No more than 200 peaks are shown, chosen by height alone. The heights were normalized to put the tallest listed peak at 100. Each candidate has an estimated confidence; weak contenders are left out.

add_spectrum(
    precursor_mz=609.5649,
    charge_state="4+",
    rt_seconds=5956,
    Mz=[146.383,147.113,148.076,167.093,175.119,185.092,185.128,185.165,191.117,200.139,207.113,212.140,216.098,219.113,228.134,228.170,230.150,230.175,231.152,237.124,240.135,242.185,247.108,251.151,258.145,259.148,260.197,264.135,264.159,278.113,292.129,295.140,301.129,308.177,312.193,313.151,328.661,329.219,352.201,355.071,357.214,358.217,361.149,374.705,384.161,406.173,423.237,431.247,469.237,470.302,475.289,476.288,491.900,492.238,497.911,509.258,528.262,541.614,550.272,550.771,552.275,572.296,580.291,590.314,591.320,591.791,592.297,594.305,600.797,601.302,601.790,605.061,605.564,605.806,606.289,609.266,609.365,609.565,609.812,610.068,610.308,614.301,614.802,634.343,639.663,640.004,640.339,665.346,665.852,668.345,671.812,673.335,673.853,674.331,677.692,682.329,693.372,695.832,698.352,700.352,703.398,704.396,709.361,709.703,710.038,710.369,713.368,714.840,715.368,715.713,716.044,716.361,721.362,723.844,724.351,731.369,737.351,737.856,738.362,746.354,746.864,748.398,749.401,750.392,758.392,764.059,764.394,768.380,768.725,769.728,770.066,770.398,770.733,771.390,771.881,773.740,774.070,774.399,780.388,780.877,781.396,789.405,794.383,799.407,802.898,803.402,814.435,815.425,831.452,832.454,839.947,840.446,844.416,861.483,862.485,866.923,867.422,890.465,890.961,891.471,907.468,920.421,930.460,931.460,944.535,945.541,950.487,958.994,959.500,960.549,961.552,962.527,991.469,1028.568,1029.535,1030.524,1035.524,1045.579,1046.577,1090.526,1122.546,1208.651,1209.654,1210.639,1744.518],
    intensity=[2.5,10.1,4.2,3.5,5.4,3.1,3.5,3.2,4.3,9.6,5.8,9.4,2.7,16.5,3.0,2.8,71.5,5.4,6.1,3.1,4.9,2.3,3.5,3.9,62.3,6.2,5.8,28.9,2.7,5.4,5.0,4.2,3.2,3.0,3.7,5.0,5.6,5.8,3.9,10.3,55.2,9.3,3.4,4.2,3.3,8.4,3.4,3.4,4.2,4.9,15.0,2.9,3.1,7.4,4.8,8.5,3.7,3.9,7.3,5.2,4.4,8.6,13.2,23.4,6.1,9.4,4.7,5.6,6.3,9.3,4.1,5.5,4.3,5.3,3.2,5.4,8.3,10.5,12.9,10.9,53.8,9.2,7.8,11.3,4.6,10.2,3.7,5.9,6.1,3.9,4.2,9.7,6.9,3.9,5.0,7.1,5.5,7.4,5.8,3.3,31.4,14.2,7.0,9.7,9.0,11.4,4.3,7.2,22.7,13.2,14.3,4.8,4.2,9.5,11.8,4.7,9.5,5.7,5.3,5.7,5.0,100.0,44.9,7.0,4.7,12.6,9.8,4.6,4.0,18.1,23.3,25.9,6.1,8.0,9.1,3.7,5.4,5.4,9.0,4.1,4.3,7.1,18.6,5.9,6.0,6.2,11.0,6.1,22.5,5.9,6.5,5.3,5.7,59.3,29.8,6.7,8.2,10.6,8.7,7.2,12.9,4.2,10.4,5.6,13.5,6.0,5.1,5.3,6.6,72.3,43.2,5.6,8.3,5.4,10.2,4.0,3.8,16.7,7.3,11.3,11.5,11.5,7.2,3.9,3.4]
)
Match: [Carbamidomethyl]-AYNIHTYAVHYTLQLDNTIK
Chance of being right: 0.70
Could also be: none in contention
Peak labels: y1+ at 147.11, y2+ at 260.20, y4+ at 475.29, y5+ at 590.31, y6+ at 703.40, y6++ at 352.20, y7+ at 831.45, y8+ at 944.54, y9+ at 1045.58, y10+ at 1208.65, y14++ at 839.95, y15++ at 890.47, y16++ at 958.99, y16+++ at 639.66, y18+++ at 715.37, y19+++ at 769.73, b2+ at 292.13, b3+ at 406.17, b5++ at 328.66, b7+ at 920.42, b8+ at 991.47, b9+ at 1090.53, b10++ at 614.30, b11++ at 695.83, b12++ at 746.35, b12+++ at 497.91, b13++ at 802.90, b14++ at 866.92, y2-H2O+ at 242.19, y5-H2O+ at 572.30, y7-NH3+ at 814.44, y9-NH3+ at 1028.57, y16-NH3++ at 950.49, b12-H2O++ at 737.35, b13-NH3++ at 794.38, a2+ at 264.14, p-H2O++++ at 605.06, p++++ at 609.57, y4+ isotope at 476.29, y5+ isotope at 591.32, p++++ isotope at 609.81, p++++ 2nd isotope at 610.07, b10++ isotope at 614.80, y6+ isotope at 704.40, b12-H2O++ isotope at 737.86, b12-H2O++ 2nd isotope at 738.36, y19+++ isotope at 770.07, y19+++ 2nd isotope at 770.40, y19+++ 3rd isotope at 770.73, b13++ isotope at 803.40, y7+ isotope at 832.45, y14++ isotope at 840.45, b14++ isotope at 867.42, y15++ isotope at 890.96, y8+ isotope at 945.54, y16++ isotope at 959.50, y9+ isotope at 1046.58, y10+ isotope at 1209.65

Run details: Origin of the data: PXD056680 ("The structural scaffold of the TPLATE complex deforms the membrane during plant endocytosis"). The biological source of the sample is Arabidopsis thaliana. The study determines the structure and flexibility of the plant TPLATE endocytic complex by integrative structural approaches including crosslinking mass spectrometry. The peptides come from proteins digested with trypsin.